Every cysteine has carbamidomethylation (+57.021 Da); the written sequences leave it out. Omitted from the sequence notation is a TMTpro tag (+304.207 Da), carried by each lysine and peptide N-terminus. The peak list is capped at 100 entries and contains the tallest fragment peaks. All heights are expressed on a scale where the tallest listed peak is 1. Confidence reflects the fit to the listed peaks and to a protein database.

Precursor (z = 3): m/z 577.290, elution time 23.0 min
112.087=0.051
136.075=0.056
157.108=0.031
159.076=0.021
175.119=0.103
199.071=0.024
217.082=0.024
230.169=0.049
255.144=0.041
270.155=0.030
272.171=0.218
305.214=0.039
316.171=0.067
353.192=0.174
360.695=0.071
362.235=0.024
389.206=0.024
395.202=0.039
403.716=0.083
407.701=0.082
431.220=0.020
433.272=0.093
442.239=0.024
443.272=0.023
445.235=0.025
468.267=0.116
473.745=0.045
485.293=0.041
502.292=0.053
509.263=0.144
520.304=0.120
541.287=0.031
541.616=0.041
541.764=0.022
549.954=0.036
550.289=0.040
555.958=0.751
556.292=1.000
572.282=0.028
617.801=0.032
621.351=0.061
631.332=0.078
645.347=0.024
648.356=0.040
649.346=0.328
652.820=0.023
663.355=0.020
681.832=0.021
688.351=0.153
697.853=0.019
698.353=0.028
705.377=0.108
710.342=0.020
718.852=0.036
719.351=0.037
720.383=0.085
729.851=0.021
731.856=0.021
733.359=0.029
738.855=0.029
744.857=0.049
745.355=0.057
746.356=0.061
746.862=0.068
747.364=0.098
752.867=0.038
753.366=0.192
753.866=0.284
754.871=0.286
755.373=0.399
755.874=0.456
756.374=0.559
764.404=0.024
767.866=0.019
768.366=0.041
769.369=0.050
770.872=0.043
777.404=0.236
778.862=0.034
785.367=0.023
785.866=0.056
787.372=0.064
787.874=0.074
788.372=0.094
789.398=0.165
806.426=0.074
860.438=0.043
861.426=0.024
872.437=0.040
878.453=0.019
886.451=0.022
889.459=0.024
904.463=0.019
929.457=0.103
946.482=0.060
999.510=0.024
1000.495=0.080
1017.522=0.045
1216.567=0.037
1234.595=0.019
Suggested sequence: GASQ[Deamidated]AGM[Oxidation]TGYGRPR (99%)
PTMs: deamidation on Q4 and oxidation on M7; Calculated monoisotopic mass: 1728.8538 Da; Protein match: Transgelin (TAGLN, Q01995); Position in protein: 184-197; Species: Homo sapiens; Measured neutral mass: 1728.848 Da; Order not shown by the fragments: G11-R12
Fragment assignments:
m/z 112.087: immonium R-NH3
m/z 136.075: immonium Y
m/z 157.108: y1-H2O+
m/z 175.119: y1+
m/z 255.144: y2-NH3+
m/z 272.171: y2+
m/z 305.214: cleaved tag
m/z 316.171: y5-NH3++
m/z 353.192: y6++
m/z 362.235: b1+
m/z 395.202: y7-NH3++
m/z 403.716: y7++
m/z 433.272: b2+
m/z 468.267: y4-NH3+
m/z 485.293: y4+
m/z 502.292: b3-H2O+
m/z 520.304: b3+
m/z 555.958: parent-CH4SO+++
m/z 556.292: parent-CH4SO+++ 13C
m/z 621.351: a4+
m/z 631.332: b4-H2O+
m/z 648.356: y5+
m/z 649.346: b4+
m/z 688.351: y6-NH3+
m/z 705.377: y6+
m/z 720.383: b5+
m/z 729.851: b12++
m/z 769.369: b13-H2O++
m/z 777.404: b6+
m/z 789.398: y7-NH3+
m/z 806.426: y7+
m/z 860.438: b7-CH4SO+
m/z 889.459: y8-CH4SO+
m/z 946.482: y9-CH4SO+
m/z 1017.522: y10-CH4SO+

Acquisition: The sample derives from Homo sapiens. The sample was digested using trypsin. Measured on Orbitrap Exploris 480 (HCD).